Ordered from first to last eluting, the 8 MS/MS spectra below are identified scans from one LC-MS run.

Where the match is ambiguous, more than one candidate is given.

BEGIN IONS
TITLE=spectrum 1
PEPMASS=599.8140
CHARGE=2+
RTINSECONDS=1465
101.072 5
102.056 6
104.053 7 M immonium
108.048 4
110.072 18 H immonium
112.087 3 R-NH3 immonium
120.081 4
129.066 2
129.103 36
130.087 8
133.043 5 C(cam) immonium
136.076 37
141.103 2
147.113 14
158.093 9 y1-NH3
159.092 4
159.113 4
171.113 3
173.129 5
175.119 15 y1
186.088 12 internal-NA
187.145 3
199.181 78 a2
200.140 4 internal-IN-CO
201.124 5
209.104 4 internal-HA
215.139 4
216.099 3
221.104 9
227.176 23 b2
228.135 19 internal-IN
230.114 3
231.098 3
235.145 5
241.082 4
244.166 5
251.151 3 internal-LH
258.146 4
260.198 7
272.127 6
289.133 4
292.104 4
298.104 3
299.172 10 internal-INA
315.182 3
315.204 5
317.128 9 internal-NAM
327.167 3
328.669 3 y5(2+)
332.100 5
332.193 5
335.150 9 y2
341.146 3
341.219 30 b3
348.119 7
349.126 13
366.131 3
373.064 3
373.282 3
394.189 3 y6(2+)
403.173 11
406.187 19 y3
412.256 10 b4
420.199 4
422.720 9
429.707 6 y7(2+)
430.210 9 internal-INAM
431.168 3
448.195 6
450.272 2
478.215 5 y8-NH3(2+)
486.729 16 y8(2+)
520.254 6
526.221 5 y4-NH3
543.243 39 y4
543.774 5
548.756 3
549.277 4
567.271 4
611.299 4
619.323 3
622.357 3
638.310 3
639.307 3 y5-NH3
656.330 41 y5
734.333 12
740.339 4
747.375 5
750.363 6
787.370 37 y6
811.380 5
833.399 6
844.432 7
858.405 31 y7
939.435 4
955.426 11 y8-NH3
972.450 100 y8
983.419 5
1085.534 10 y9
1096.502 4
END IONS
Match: IINAMLHAC[Carbamidomethyl]R, 99%
Calculated mass: 1197.6111 Da
Matched intensity: 61%
Neutral mass: 1197.613 Da
Stretches of unproven order: none

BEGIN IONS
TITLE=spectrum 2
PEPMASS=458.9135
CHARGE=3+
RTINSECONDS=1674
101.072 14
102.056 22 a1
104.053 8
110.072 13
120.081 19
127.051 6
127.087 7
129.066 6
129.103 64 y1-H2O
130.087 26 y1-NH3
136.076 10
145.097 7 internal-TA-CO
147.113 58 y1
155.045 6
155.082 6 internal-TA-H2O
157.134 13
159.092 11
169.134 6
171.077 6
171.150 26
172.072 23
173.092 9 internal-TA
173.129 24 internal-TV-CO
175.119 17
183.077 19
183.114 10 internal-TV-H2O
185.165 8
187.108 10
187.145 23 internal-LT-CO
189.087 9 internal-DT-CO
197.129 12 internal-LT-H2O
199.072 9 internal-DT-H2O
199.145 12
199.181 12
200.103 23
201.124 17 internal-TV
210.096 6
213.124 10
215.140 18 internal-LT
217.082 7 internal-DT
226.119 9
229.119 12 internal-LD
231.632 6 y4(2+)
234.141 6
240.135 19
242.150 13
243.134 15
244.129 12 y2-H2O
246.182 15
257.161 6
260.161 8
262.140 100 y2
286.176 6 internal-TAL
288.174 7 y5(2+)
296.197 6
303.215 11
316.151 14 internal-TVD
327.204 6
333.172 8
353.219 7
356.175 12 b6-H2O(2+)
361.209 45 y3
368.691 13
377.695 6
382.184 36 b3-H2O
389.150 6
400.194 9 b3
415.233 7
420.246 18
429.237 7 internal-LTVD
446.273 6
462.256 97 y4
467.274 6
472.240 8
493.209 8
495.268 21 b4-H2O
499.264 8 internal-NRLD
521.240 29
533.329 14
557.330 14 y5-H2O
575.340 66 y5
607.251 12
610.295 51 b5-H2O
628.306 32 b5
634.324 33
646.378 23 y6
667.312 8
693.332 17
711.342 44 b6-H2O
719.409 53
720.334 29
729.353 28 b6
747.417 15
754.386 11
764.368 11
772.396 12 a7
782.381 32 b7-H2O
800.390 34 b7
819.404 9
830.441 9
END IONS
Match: ENRLDTALTVDK, 99%
Calculated mass: 1373.7151 Da
Matched intensity: 58%
Neutral mass: 1373.719 Da
Stretches of unproven order: E1-R3, L4-D5

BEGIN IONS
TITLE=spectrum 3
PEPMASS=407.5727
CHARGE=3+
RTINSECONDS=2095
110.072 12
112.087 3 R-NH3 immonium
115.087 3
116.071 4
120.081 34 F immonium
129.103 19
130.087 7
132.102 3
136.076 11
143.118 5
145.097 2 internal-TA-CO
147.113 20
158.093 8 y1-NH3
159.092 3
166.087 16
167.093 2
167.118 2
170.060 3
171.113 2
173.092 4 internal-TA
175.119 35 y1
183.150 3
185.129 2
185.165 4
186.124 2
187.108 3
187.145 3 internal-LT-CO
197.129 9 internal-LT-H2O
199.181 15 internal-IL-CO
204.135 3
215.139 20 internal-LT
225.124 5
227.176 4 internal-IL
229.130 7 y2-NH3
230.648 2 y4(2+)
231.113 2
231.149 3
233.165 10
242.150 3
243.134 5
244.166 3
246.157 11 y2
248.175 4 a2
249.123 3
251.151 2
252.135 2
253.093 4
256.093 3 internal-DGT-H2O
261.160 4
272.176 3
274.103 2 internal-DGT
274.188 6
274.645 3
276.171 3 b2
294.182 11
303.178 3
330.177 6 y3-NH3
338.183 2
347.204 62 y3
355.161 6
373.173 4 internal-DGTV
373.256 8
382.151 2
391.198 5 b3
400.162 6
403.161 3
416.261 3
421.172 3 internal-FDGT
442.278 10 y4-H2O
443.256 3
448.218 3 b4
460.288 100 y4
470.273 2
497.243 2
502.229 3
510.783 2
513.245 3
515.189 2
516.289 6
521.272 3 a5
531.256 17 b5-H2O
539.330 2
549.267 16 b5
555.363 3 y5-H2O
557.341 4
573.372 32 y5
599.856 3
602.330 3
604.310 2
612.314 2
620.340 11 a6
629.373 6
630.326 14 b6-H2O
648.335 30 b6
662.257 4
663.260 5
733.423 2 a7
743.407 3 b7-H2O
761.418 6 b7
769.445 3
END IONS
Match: KFDGTVILTAR, 99%
Calculated mass: 1219.6925 Da
Matched intensity: 63%
Neutral mass: 1219.696 Da
Stretches of unproven order: K1-F2

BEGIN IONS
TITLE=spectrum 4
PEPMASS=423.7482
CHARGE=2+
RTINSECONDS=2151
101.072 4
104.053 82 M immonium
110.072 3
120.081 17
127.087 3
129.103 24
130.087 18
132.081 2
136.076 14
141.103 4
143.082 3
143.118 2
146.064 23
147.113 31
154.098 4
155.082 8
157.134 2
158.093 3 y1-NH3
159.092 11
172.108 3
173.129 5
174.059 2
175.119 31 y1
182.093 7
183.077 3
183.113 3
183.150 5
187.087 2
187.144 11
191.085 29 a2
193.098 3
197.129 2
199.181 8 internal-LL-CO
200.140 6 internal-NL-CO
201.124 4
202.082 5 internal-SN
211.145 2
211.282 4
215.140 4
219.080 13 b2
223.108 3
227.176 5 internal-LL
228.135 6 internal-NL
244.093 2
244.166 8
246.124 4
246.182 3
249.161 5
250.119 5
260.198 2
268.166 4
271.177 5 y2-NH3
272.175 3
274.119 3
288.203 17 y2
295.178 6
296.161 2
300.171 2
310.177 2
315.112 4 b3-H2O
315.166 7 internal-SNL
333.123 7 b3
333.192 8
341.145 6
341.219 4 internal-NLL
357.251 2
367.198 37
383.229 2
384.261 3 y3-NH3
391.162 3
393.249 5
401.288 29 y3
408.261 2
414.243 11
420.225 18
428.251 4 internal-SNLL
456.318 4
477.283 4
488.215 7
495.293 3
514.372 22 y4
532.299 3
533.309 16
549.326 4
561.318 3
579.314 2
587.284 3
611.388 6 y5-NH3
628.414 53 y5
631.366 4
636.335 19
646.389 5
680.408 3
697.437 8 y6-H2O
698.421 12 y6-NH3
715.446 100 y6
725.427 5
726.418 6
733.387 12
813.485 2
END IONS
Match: MSNLLLR, 99%
Calculated mass: 845.4793 Da
Matched intensity: 49%
Neutral mass: 845.482 Da
Stretches of unproven order: none

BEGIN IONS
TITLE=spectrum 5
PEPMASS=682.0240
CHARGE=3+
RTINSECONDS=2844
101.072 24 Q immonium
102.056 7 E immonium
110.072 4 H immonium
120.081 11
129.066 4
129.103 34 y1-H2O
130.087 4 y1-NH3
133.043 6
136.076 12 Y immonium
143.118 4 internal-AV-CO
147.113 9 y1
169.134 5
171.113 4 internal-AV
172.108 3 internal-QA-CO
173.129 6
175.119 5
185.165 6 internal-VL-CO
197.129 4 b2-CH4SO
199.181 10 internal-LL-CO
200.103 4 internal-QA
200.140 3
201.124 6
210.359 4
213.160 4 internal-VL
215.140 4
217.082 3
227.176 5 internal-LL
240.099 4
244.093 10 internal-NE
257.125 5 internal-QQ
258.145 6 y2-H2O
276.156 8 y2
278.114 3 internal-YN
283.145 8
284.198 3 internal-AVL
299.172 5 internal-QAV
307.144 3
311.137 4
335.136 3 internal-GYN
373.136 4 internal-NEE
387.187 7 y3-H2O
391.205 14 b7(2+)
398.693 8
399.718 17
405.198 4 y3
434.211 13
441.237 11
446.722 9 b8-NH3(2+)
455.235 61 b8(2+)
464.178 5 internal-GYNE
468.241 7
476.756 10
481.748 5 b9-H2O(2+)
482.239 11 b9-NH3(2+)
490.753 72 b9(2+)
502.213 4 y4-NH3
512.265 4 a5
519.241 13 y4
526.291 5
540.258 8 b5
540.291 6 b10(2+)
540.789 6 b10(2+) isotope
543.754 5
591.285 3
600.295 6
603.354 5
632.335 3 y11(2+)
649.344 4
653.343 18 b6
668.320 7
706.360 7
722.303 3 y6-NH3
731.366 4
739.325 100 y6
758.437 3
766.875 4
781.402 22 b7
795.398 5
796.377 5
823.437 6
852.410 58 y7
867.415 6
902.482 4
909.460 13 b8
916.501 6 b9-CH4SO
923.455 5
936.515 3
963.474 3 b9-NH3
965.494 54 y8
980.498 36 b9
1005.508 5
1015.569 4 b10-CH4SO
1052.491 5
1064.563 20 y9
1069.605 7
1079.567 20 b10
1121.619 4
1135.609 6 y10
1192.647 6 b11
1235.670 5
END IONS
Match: IM[Oxidation]AHAIQQAVLLGYNEEK, 99%
Calculated mass: 2043.0459 Da
Matched intensity: 75%
Neutral mass: 2043.050 Da
Stretches of unproven order: I1-A5, G13-Y14

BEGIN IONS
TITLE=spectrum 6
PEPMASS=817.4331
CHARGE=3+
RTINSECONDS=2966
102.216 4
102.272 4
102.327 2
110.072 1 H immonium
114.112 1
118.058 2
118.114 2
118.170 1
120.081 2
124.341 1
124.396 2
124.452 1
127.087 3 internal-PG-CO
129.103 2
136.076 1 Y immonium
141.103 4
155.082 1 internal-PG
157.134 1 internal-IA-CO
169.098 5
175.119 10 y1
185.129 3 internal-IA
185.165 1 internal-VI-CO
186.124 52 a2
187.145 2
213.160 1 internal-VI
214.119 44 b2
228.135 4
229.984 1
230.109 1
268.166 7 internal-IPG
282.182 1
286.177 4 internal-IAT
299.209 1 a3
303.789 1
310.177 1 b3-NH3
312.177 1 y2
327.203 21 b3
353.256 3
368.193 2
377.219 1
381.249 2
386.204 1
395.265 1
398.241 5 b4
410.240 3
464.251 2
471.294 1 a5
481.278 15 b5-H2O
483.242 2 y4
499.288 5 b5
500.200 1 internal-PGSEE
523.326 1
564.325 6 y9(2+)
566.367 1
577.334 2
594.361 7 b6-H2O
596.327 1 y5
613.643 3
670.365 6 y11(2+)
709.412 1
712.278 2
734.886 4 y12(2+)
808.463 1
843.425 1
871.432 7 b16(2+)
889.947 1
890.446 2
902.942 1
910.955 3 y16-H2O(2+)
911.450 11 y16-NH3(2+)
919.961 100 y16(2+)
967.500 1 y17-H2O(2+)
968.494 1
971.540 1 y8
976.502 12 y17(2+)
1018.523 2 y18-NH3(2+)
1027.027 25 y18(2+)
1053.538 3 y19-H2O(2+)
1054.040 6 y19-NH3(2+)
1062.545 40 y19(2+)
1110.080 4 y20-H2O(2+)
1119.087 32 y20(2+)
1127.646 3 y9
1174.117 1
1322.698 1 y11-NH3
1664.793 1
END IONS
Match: NVIATIPGSEEPDRYVLIGNHR, 99%
Calculated mass: 2449.2714 Da
Matched intensity: 85%
Neutral mass: 2449.277 Da
Stretches of unproven order: N1-V2, P7-E10, P12-D13, Y15-V16, G19-N20

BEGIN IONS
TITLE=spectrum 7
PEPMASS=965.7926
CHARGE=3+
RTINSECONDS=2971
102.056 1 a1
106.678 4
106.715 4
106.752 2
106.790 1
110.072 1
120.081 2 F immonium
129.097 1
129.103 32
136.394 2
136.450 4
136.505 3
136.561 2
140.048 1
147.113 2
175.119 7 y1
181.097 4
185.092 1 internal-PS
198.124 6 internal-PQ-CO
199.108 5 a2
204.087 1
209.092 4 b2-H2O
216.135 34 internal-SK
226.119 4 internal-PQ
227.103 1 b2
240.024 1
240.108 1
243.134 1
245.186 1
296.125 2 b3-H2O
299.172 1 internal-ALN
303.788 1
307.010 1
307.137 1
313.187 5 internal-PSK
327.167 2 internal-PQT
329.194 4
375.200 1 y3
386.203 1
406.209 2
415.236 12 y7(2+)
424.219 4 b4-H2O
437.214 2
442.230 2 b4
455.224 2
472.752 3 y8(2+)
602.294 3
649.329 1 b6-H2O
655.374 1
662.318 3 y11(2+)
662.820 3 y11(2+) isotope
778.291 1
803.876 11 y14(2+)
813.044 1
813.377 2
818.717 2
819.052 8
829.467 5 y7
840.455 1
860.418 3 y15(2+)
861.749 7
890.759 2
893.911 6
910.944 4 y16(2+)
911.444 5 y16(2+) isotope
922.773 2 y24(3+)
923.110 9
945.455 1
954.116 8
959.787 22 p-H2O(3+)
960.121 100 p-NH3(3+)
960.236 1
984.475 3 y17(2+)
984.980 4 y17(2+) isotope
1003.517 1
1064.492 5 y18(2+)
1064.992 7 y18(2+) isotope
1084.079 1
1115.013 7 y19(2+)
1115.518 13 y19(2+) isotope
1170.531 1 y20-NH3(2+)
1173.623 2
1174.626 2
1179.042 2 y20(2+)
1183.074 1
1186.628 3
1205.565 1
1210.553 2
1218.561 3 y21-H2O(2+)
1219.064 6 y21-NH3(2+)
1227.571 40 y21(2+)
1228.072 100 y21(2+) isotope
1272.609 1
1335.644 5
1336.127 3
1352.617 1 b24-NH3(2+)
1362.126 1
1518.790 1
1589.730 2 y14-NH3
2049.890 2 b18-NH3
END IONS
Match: EPSKPQTC[Carbamidomethyl]FTLPGESYEDALNRAER, 99%
Calculated mass: 2894.3505 Da
Matched intensity: 73%
Neutral mass: 2894.356 Da
Stretches of unproven order: S3-K4, P12-E14, S15-E17, A19-R22, A23-E24

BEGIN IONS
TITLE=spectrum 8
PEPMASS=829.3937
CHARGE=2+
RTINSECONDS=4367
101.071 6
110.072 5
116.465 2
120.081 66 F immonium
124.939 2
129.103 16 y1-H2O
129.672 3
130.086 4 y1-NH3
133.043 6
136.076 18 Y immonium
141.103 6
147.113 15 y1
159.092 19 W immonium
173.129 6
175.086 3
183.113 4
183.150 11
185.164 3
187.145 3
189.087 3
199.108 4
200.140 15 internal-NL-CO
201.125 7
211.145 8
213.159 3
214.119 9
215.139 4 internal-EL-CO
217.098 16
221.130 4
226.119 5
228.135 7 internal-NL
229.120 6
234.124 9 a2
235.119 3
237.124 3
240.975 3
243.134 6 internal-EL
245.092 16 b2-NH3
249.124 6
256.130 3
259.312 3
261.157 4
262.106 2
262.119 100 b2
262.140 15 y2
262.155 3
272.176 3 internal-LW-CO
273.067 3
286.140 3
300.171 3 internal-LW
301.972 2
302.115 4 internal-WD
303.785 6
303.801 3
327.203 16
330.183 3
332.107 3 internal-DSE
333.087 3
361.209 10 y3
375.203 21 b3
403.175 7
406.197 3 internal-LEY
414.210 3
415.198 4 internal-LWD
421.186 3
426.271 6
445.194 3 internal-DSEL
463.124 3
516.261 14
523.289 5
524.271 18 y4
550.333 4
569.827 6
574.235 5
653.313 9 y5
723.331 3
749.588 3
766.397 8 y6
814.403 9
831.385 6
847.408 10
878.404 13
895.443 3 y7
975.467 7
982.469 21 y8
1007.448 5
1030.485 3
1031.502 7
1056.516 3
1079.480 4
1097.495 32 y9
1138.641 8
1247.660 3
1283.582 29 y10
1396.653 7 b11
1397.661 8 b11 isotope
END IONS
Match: FNLWDSELEYVDK, 99%
Calculated mass: 1656.7672 Da
Matched intensity: 60%
Neutral mass: 1656.773 Da
Stretches of unproven order: F1-N2

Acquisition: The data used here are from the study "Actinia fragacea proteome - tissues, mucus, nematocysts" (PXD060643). The sample material stems from Actinia fragacea. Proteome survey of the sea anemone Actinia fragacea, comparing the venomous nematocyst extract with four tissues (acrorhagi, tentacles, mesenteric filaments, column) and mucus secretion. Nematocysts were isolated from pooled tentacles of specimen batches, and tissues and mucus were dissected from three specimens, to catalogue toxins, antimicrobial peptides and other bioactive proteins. The sample: extract: SDT buffer protein extract, trypsin digest. The enzyme used for digestion was trypsin. Acquisition details: instrument Q Exactive HF, fragmentation HCD.